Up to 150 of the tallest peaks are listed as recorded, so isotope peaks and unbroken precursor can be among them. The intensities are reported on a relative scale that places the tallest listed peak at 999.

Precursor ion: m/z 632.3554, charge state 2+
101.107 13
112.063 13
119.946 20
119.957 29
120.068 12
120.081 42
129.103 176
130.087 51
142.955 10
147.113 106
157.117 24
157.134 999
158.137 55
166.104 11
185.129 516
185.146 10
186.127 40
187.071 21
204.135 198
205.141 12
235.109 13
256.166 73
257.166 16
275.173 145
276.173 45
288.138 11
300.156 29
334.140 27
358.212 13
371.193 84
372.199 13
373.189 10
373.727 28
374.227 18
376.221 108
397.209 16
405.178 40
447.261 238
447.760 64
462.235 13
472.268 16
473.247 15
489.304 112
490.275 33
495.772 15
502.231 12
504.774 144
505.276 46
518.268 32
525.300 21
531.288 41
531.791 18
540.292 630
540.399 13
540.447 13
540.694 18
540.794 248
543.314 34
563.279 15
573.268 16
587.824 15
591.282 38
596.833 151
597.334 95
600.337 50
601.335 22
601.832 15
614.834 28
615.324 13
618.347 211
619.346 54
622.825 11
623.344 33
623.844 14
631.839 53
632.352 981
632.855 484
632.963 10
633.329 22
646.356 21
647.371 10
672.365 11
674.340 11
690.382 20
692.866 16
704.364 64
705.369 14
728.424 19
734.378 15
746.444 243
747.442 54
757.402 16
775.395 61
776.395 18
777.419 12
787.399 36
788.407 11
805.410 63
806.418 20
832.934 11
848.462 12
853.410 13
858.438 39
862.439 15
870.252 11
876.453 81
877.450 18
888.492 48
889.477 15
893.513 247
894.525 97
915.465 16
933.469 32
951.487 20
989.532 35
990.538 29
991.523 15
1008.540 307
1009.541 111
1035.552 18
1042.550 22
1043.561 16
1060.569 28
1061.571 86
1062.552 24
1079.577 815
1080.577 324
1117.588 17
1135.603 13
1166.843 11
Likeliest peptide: AIADFKELTAGK (confidence 99%)
Elemental formula: C57H94N14O18; Calculated mass: 1262.6871 Da; Mass error: +7.3 ppm; Explained intensity: 84%; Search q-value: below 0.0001; Precursor neutral mass: 1262.696 Da; Order taken from the database: none
What each peak is: [(101.107, "imm K"), (120.081, "imm F"), (129.103, "y1-H2O"), (130.087, "y1-NH3"), (147.113, "y1"), (157.134, "a2"), (158.137, "a2 M+1"), (185.129, "b2"), (187.071, "int(AD)"), (204.135, "y2"), (205.141, "y2 M+1"), (256.166, "b3"), (275.173, "y3"), (276.173, "int(FK)"), (300.156, "int(IAD)"), (334.140, "int(ADF)"), (358.212, "y4-H2O"), (371.193, "b4"), (372.199, "b4 M+1"), (373.727, "y7^2"), (374.227, "y7^2 M+1"), (376.221, "y4"), (447.261, "y8^2"), (447.760, "y8^2 M+1"), (462.235, "int(ADFK)"), (489.304, "y5"), (495.772, "y9-H2O^2"), (504.774, "y9^2"), (505.276, "y9^2 M+1"), (518.268, "b5"), (531.288, "y10-H2O^2"), (531.791, "y10-H2O^2 M+1"), (540.292, "y10^2"), (587.824, "y11-H2O^2"), (596.833, "y11^2"), (597.334, "y11^2 M+1"), (600.337, "y6-H2O"), (601.335, "y6-H2O M+1"), (618.347, "y6"), (619.346, "y6 M+1"), (623.344, "precursor-H2O^2"), (623.844, "precursor-H2O^2 M+1"), (632.352, "precursor^2"), (632.855, "precursor^2 M+1"), (646.356, "b6"), (728.424, "y7-H2O"), (746.444, "y7"), (747.442, "y7 M+1"), (775.395, "b7"), (776.395, "b7 M+1"), (888.492, "b8"), (893.513, "y8"), (989.532, "b9"), (990.538, "b9 M+1"), (991.523, "y9-NH3"), (1008.540, "y9"), (1009.541, "y9 M+1"), (1042.550, "b10-H2O"), (1043.561, "b10-H2O M+1"), (1060.569, "b10"), (1061.571, "y10-H2O"), (1062.552, "y10-NH3"), (1079.577, "y10"), (1080.577, "y10 M+1"), (1117.588, "b11")]

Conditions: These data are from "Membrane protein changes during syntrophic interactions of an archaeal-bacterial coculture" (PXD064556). Species listed for the study: Nitratidesulfovibrio vulgaris str. Hildenborough and Methanococcus maripaludis S2. The sample: material: whole cells; medium: CCMA medium, anaerobic, 37 °C; time: stationary phase. Digestion of the proteins employed trypsin. Fragmentation by HCD; spectra measured on Orbitrap Exploris 480.